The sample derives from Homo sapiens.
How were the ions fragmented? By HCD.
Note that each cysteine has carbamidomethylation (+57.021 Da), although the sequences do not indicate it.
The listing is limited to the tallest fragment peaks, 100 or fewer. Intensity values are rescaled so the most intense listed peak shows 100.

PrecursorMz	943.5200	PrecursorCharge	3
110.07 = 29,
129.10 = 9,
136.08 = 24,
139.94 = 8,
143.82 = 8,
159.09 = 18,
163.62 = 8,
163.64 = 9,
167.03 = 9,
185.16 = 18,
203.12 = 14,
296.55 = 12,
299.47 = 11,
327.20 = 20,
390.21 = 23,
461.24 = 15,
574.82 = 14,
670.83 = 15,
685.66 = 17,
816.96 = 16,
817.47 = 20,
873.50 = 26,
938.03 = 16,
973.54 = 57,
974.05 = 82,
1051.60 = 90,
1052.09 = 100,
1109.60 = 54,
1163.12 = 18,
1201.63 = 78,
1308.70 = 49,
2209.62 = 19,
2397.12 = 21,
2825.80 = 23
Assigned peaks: y17++ = 816.96, y18++ +L = 873.50, y19++ +E = 938.03, y20++ +A = 973.54, y22++ +GV = 1051.60, y25++ +GQD = 1201.63, b4+ = 327.20, y12-H2O++ = 574.82, a2+ = 185.16, y17++ iso1 = 817.47, y20++ iso1 = 974.05
Best match: LVGGVGQDGVAELGVRPGGGPVSVELVGPR isolated at M+1 [tentative]
Measured neutral mass: 2827.538 Da (M+1 peak)